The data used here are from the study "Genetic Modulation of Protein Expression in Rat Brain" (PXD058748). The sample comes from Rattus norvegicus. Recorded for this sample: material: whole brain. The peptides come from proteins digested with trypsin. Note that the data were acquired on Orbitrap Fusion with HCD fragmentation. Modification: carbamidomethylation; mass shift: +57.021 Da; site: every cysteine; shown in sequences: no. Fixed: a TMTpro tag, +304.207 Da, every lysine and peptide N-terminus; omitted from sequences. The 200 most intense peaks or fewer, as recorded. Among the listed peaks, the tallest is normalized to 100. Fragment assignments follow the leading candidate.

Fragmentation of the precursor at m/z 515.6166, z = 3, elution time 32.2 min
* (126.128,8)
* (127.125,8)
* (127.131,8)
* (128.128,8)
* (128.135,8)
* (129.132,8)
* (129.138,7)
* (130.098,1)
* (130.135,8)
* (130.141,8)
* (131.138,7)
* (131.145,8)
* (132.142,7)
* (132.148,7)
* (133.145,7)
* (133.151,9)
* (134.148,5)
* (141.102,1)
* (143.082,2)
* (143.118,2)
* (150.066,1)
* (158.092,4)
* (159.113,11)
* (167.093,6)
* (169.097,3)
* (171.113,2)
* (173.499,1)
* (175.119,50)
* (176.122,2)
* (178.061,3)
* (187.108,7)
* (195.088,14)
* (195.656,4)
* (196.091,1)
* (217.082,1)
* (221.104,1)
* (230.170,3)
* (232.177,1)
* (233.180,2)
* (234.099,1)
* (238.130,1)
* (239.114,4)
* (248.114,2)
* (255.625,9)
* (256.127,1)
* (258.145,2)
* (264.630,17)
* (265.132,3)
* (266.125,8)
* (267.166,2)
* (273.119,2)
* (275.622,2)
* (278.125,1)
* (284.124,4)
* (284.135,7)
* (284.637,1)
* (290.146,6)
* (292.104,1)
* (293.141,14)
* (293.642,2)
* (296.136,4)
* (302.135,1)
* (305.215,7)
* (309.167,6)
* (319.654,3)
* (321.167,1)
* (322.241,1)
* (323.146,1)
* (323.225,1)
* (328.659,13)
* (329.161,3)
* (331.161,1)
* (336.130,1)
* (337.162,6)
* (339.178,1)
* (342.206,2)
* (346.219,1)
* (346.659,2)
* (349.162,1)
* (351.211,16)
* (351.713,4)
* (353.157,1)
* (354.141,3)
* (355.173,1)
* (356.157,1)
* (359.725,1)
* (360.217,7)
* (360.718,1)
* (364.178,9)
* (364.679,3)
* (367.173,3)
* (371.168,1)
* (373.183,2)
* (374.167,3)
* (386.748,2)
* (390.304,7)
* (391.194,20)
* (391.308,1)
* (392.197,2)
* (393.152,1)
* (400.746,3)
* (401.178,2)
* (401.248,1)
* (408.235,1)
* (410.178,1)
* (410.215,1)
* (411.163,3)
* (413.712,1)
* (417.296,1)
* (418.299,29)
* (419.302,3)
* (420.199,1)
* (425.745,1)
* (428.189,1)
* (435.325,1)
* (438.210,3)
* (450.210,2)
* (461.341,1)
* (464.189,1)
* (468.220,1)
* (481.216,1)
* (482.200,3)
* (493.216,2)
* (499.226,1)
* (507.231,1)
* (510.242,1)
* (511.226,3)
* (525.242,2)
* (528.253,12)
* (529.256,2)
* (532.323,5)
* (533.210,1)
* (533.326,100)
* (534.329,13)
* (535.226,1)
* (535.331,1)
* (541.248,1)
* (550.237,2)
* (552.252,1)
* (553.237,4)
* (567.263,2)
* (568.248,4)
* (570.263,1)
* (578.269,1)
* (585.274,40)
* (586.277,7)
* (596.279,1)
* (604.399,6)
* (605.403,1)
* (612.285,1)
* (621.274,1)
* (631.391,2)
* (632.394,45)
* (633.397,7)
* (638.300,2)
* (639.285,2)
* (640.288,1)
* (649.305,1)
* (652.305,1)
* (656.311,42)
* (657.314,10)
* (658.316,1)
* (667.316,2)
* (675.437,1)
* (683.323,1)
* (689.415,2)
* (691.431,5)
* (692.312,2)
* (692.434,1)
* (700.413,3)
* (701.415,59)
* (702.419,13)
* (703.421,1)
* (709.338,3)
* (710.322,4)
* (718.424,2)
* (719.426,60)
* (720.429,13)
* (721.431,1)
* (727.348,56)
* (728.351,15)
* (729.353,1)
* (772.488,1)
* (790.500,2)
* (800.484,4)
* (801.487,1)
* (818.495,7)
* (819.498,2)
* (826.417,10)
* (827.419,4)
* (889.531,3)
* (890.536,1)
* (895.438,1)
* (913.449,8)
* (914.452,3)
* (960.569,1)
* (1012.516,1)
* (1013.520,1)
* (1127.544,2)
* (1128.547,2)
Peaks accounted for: b2 (533.326), b4 (719.426), b4-H2O (701.415), y7 (727.348), y1 (175.119), b3 (632.394), y6 (656.311), y5 (585.274), b1 (418.299), y3 (391.194), y4++ (264.630), y7 isotope (728.351), internal-GH (195.088), y5++ (293.141), b4 isotope (720.429), b4-H2O isotope (702.419), y6++ (328.659), b2 isotope (534.329), y4 (528.253), internal-VS-CO (159.113), y8 (826.417), y6 isotope (657.314), y7++ (364.178), tag reporter (133.151), y4-H2O++ (255.625), y9 (913.449), tag reporter (128.128), tag reporter (127.125), tag reporter (126.128), tag reporter (130.135), tag reporter (130.141), tag reporter (129.132), tag reporter (128.135), tag reporter (127.131), tag reporter (131.145), internal-AGH (266.125), y5 isotope (586.277), internal-VS (187.108), b3 isotope (633.397), intact tag (305.215), tag reporter (132.142), tag reporter (132.148), a1 (390.304), b5 (818.495), tag reporter (133.145), y5-H2O++ (284.135), tag reporter (131.138), tag reporter (129.138), a3 (604.399), internal-AAGH (337.162), y2 (290.146), internal-GH-CO (167.093), tag reporter (134.148), a4 (691.431), b5-H2O (800.484), internal-GHT (296.136), internal-HT (239.114), y8 isotope (827.419), internal-DVS-H2O (284.124), y5-NH3 (568.248), y1-NH3 (158.092), y7-NH3 (710.322), y7++ isotope (364.679), internal-AGHT (367.173), b1 isotope (419.302), y9 isotope (914.452), y7-H2O (709.338), b6 (889.531), y6++ isotope (329.161), y4-NH3 (511.226), internal-HTD (354.141), internal-GHTD (411.163), y6-H2O++ (319.654), internal-VS-H2O (169.097), y3-NH3 (374.167), y4++ isotope (265.132), y5++ isotope (293.642), internal-VA (171.113), y6-NH3 (639.285), y11 (1127.544), a5 (790.500), y3 isotope (392.197), y6-H2O (638.300), y2-NH3 (273.119), internal-VA-CO (143.118), y3-H2O (373.183), y1 isotope (176.122), y5-H2O (567.263), internal-SVA (258.145), y4 isotope (529.256), internal-AA (143.082), b5 isotope (819.498), y11 isotope (1128.547), y7 2nd isotope (729.353), y10 (1012.516), y7-H2O++ (355.173), internal-TD (217.082), y8++ (413.712), b5-H2O isotope (801.487), y4-H2O++ isotope (256.127), y4-H2O (510.242), b2 2nd isotope (535.331), b4-H2O 2nd isotope (703.421), internal-GH isotope (196.091), internal-GHT-H2O (278.125), y6 2nd isotope (658.316), b7 (960.569), b4 2nd isotope (721.431), b6 isotope (890.536), a4 isotope (692.434), y9-H2O (895.438), internal-DVS (302.135), internal-HT-H2O (221.104), y6-NH3 isotope (640.288), a3 isotope (605.403), y5-H2O++ isotope (284.637), a1 isotope (391.308), internal-HTD-H2O (336.130), y10 isotope (1013.520)
Likeliest peptide: IDVSVAAGHTDR
Conf.: 99%
Formula: C59[13C]7H110N18[15N]2O22; Monoisotopic mass: 1543.8279 Da; Matched intensity: 87%; Cleavages seen: 11 of 11; Protein match: GRIP1-associated protein 1 (Gripap1, Q9JHZ4); Measured neutral mass: 1543.828 Da; Residues whose order the peaks leave open: none